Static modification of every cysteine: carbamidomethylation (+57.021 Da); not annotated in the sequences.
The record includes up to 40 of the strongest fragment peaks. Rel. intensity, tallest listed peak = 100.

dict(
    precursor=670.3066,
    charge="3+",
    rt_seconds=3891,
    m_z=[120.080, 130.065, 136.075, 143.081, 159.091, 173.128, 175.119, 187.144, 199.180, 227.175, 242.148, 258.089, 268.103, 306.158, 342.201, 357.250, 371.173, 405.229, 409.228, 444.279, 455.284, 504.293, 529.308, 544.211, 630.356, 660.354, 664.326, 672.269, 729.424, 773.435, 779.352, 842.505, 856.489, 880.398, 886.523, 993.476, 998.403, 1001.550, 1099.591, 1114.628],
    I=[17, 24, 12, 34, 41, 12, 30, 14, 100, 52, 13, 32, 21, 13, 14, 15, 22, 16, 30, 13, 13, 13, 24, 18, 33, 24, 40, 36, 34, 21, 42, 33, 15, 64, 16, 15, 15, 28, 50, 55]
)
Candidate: [+43.0058]-SHFEQWGTLTDCVVMR (80%)
Measured neutral mass: 2007.898 Da
Peaks accounted for:
120.080 imm(F)
159.091 imm(W)
175.119 y1
268.103 b2
306.158 y2
405.229 y3
504.293 y4
544.211 b4
664.326 y5
672.269 b5
779.352 y6
880.398 y7
993.476 y8
998.403 b8-H2O

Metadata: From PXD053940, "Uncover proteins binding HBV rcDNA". The sample was taken from Homo sapiens. Recorded for this sample: strain: HepG2-NTCP-K7; material: cell extract; time: 5 min; extract: streptavidin bead pull-down, urea elution. The proteins underwent trypsin digestion. Acquisition: HCD on Orbitrap Exploris 480.